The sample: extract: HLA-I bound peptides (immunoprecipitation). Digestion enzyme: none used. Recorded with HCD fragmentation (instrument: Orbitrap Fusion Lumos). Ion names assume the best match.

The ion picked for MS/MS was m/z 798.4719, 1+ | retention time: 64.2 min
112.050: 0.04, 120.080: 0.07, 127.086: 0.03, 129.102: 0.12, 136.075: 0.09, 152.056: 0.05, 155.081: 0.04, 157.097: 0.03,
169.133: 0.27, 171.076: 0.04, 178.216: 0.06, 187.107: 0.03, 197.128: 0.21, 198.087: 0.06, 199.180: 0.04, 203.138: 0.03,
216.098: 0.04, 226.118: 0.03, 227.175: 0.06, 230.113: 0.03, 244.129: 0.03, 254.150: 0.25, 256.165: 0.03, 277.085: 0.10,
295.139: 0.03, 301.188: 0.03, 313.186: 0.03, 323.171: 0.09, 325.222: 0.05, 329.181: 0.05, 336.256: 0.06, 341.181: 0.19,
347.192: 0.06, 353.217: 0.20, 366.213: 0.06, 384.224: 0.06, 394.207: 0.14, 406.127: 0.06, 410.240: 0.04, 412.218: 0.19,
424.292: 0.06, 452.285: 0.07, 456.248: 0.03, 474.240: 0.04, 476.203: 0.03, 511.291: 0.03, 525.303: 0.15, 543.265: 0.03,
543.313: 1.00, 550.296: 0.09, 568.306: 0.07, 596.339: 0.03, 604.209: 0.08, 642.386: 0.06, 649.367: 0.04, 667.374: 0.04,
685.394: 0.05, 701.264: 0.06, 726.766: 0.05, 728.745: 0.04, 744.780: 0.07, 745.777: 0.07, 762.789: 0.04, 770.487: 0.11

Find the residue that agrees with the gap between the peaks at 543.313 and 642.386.
Delta = 99.073; match: valine (V) (residue mass 99.068).

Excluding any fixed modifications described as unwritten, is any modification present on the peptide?
No modification to report.

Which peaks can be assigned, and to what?
y2+: 203.138
y4+: 347.192
y6+: 543.313
y7+: 642.386
b2+: 157.097
b3+: 256.165
b4+: 353.217
b5+: 452.285
b7+: 596.339
b8+: 667.374
y4-H2O+: 329.181
y6-H2O+: 525.303
b8-H2O+: 649.367
a2+: 129.102
a4+: 325.222
a5+: 424.292
internal GSA-H2O: 198.087
internal GSA: 216.098
internal VGS-H2O: 226.118
internal VGS: 244.129
internal GVP: 254.150
internal PVGS: 341.181
internal PVGSA: 412.218

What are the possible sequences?
- VGVPVGSAL	high, 99%

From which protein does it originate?
YEATS domain-containing protein 2 (YEATS2, Q9ULM3), residues 651 to 659.